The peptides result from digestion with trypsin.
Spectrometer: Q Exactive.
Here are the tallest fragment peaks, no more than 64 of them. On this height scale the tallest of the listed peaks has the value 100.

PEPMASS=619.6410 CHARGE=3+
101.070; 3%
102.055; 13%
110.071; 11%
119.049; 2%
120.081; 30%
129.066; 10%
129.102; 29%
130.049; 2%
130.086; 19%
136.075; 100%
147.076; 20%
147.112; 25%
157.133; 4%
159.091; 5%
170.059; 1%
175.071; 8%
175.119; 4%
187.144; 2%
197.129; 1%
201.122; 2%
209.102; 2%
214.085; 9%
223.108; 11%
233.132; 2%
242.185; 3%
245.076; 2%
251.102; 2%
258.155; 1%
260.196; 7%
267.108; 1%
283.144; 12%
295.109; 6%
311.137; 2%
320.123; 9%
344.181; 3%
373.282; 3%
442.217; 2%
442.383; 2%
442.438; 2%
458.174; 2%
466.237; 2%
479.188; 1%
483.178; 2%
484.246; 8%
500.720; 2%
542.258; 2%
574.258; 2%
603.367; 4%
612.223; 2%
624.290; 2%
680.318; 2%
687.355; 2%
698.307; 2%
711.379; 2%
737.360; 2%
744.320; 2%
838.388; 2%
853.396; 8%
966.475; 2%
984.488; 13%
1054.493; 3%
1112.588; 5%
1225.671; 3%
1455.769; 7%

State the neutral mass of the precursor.
Applying (m/z − 1.00728) × 3 yields 1855.901 Da.

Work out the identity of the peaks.
* 147.112 = y1
* 260.196 = y2
* 373.282 = y3
* 187.144 = y3 2+
* 603.367 = y5
* 984.488 = y8
* 1112.588 = y9
* 1225.671 = y10
* 175.071 = b2
* 129.102 = y1-H2O
* 130.086 = y1-NH3
* 242.185 = y2-H2O
* 966.475 = y8-H2O
* 484.246 = y8-NH3 2+
* 320.123 = b3-H2O
* 147.076 = a2
* 223.108 = int. SY-CO
* 245.076 = int. DE
* 251.102 = int. SY
* 267.108 = int. EH
* 283.144 = int. YF-CO
* 295.109 = int. FM[Oxidation]
* 311.137 = int. YF
* 344.181 = int. TEL
* 458.174 = int. YFM[Oxidation]
* 483.178 = int. DEHT
* 102.055 = imm(E)
* 110.071 = imm(H)
* 120.081 = imm(F)
* 136.075 = imm(Y)

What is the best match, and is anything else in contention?
SSYFM[Oxidation]LKDEHTELLK, 0.99

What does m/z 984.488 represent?
For m/z 984.488, the assignment is y8: the last 8 residues (DEHTELLK), charge 1+.

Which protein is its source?
Benzoyl-CoA reductase, subunit C (HMPREF9195_01437, A0AA87NRR8, Treponema medium), residues 202 to 216.

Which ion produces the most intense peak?
Peak at m/z 136.075, assigned imm(Y): the immonium ion of tyrosine.